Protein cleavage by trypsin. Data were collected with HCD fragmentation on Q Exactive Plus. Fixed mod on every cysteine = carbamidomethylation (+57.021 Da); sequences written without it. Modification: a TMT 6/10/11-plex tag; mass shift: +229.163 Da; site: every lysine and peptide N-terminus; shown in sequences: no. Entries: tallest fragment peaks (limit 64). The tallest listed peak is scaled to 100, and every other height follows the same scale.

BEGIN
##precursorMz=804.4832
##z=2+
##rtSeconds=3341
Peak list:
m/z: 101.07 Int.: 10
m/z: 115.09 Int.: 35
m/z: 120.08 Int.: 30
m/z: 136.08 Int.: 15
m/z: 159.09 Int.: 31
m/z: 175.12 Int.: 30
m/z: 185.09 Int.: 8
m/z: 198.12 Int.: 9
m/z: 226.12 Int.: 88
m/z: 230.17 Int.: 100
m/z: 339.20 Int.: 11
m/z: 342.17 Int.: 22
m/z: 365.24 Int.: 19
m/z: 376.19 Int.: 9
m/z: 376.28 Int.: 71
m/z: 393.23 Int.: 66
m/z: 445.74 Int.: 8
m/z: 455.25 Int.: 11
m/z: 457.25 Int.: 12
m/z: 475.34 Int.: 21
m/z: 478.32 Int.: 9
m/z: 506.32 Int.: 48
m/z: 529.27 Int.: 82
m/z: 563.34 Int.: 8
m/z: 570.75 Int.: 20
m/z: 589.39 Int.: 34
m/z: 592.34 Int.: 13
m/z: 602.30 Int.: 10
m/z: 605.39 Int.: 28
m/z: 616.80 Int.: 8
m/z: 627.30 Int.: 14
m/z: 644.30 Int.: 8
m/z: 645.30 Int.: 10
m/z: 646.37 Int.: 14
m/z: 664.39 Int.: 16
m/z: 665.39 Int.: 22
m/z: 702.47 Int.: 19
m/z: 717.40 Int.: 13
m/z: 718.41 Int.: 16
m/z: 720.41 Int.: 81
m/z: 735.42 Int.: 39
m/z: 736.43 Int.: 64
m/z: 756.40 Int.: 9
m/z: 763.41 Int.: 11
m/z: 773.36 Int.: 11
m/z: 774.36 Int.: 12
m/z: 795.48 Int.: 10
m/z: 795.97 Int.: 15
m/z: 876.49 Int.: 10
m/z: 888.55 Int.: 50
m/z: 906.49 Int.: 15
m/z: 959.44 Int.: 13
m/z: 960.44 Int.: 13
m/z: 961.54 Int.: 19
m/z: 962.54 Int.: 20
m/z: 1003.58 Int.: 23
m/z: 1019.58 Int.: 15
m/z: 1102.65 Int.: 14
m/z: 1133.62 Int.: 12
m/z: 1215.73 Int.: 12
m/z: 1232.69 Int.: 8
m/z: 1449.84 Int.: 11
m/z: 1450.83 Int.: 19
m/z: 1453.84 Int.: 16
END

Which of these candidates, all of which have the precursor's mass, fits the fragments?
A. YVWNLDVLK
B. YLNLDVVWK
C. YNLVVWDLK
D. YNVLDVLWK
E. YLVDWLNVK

The answer is E, YLVDWLNVK.

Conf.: 0.99
Fragment annotation: y1 at 376.28 | y2 at 475.34 | y3 at 589.39 | y4 at 702.47 | y5 at 888.55 | y6 at 1003.58 | y7 at 1102.65 | y8 at 1215.73 | b1 at 393.23 | b2 at 506.32 | b3 at 605.39 | b4 at 720.41 | b5 at 906.49 | b6 at 1019.58 | b7 at 1133.62 | b8 at 1232.69 | a1 at 365.24 | a2 at 478.32 | prec-18^2+ at 795.48 | prec-17^2+ at 795.97 | immonium Y at 136.08 | immonium W at 159.09 | intact tag at 230.17